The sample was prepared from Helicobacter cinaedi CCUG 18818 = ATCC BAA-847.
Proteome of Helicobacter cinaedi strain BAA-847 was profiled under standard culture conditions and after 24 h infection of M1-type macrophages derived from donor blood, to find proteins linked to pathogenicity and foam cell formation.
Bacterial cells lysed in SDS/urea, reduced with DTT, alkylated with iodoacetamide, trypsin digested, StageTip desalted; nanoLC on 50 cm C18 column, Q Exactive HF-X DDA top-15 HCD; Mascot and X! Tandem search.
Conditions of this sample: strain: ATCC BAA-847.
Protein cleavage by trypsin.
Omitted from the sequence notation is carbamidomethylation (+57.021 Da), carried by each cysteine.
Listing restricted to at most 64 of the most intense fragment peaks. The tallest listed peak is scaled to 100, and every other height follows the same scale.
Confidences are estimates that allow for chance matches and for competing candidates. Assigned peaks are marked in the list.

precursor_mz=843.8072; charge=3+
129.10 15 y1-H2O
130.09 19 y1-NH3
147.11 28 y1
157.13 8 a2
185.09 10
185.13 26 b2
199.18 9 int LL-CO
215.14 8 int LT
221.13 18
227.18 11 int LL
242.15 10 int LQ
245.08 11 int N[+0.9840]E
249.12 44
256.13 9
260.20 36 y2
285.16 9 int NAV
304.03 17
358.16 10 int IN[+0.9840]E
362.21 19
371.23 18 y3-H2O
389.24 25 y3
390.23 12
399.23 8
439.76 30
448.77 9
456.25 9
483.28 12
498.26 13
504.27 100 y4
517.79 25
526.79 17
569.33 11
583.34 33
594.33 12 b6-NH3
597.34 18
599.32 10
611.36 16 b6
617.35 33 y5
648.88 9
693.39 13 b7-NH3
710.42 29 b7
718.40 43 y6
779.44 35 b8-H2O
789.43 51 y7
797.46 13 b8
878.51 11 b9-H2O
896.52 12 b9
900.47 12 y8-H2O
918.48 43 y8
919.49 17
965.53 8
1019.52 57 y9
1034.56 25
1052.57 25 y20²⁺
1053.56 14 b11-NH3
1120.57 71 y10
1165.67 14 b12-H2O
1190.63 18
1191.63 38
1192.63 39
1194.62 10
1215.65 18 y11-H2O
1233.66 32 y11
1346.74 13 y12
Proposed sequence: IALQNAVSVSSLLLTTEATIN[+0.9840]EIK [firm, 99%]
Formula: C111H193N27O39 | Theoretical neutral mass: 2528.3949 Da | Share of listed intensity explained: 65% | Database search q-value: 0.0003 | Source protein: Chaperonin GroEL (groEL, A0AAI8QI73) | Position in protein: 503-526 | Organism: Helicobacter cinaedi